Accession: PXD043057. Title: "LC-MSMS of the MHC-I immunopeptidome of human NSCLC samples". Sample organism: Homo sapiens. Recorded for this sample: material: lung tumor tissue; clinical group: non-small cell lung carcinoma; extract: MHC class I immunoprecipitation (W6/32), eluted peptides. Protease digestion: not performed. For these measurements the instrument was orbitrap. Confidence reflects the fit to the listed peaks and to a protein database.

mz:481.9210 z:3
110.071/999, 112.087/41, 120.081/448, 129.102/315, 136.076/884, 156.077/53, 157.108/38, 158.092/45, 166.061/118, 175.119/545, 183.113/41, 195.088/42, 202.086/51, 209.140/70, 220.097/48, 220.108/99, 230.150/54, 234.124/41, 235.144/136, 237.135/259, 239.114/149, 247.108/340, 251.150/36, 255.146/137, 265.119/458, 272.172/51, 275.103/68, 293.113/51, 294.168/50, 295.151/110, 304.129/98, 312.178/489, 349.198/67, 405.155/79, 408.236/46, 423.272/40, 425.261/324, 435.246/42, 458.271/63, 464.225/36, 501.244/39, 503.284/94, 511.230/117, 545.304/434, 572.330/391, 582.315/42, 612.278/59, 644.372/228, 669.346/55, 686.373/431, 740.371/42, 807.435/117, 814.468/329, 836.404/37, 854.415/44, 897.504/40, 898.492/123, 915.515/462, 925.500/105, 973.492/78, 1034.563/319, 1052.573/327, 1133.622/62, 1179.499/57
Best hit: EYVHTKNFLHR, weak, 50%; alternatively EYVHTKNFIHR, weak, 50%
Observed mass: 1442.741 Da
Peak annotations (first sequence): 110.071 immonium H; 112.087 immonium R-NH3; 120.081 immonium F; 136.076 immonium Y; 157.108 y1-H2O; 158.092 y1-NH3; 175.119 y1; 209.140 int VH-CO; 230.150 int TK; 237.135 int VH; 239.114 int HT; 251.150 int LH; 275.103 b2-H2O; 293.113 b2; 294.168 y2-H2O; 295.151 y2-NH3; 312.178 y2; 408.236 y3-NH3; 425.261 y3; 501.244 b8-H2O²⁺; 511.230 b4-H2O; 572.330 y4; 612.278 b5-H2O; 669.346 y5-NH3; 686.373 y5; 740.371 b6-H2O; 814.468 y6; 854.415 b7-H2O; 897.504 y7-H2O; 898.492 y7-NH3; 915.515 y7; 1034.563 y8-H2O; 1052.573 y8; 1133.622 y9-H2O